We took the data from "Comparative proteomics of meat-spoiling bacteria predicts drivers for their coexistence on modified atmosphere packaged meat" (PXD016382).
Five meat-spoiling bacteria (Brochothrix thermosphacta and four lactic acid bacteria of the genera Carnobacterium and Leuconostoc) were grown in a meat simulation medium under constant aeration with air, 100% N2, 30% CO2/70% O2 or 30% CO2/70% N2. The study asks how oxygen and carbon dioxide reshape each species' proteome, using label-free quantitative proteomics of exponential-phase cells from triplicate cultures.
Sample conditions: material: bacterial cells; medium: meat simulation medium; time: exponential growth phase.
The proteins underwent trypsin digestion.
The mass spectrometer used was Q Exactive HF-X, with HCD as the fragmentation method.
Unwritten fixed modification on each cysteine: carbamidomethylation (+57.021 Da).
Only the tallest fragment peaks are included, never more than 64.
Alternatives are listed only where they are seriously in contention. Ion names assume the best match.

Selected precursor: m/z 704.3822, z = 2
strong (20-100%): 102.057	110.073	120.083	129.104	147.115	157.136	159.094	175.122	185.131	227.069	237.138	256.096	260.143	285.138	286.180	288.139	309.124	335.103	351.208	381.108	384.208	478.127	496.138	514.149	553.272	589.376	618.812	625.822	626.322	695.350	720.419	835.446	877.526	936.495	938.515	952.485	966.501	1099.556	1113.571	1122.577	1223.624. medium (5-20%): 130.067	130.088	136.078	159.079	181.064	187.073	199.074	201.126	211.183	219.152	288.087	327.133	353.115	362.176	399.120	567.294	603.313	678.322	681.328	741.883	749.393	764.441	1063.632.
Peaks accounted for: {"175.122": "y1 +R", "589.376": "y5", "720.419": "y6 +M", "835.446": "y7 +D", "936.495": "y8 +T", "1122.577": "y9 +W", "1223.624": "y10 +T", "185.131": "b2 +IA", "286.180": "b3 +T", "603.313": "y10-H2O++", "157.136": "a2", "159.094": "Imm-W"}
Candidate: IATWTDMTTIVR
Reliability: 99%
Modifications: none
Monoisotopic mass: 1406.7228 Da
Precursor mass error: +19.2 ppm
Matched intensity: 24%
Bonds covered: 7 of 11
Protein: Zinc metalloprotease (rseP, A0A2X0S747)
Protein's organism: Brochothrix thermosphacta
Neutral mass: 1406.750 Da
Order taken from the database: I1-A2, T8-V11
Likely also present: EDGDDVFVHFSAIQSDGFK [z=3] - y1 147.115, y3 351.208, y5 553.272, y6 681.328, y9 952.485, y10 1099.556